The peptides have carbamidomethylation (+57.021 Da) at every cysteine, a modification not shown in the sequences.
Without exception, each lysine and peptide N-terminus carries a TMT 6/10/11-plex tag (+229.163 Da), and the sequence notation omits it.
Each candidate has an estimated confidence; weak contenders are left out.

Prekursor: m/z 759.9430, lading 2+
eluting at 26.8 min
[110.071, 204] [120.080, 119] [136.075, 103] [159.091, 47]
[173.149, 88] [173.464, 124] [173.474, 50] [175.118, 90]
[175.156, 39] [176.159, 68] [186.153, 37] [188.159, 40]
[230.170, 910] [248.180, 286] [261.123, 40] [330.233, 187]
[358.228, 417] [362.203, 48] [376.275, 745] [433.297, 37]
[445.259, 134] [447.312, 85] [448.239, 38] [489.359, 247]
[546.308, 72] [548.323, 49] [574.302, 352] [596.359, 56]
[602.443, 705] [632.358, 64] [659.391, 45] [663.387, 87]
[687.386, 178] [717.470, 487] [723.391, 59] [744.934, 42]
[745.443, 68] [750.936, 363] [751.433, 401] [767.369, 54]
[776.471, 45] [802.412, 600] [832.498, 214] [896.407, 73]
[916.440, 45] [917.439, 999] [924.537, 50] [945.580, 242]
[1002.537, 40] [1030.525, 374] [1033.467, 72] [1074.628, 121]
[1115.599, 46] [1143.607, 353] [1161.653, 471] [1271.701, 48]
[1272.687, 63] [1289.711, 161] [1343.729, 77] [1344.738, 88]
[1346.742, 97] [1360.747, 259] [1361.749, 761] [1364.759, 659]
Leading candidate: QSELDDLLK, 99%
Modified residues: only the fixed ones; Molecular formula: C61[13C]8H117N13[15N]2O22; Error: +0.5 ppm; Intensity explained: 65%; Bond coverage: 8 of 8; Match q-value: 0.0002; From protein: Vacuolar protein sorting-associated protein 1 (CTHT_0061810, G0SFF0); Position in protein: 660-668; Protein's organism: Chaetomium thermophilum; Observed mass: 1517.871 Da; Stretches of unproven order: none
Peak identities:
intact tag	230.17
a1	330.23
b1	358.23
y1	376.28
b2	445.26
y2	489.36
a3	546.31
b3	574.30
y3	602.44
a4	659.39
b4	687.39
y4	717.47
precursor-18(2+)	750.94
precursor-17(2+)	751.43
b5	802.41
y5	832.50
b6	917.44
y6	945.58
b7	1030.53
y7	1074.63
b8	1143.61
y8	1161.65

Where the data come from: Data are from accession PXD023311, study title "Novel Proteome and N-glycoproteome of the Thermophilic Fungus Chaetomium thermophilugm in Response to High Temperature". Species of origin: Thermochaetoides thermophila. Sample details: strain: CGMCC 3.17990; material: mycelium; medium: CCM medium; time: 3 days growth; temperature: 30, 50 and 55 °C mixed in one TMT set; fraction: 9. Digestion of the proteins employed trypsin. Setup: Q Exactive Plus, HCD.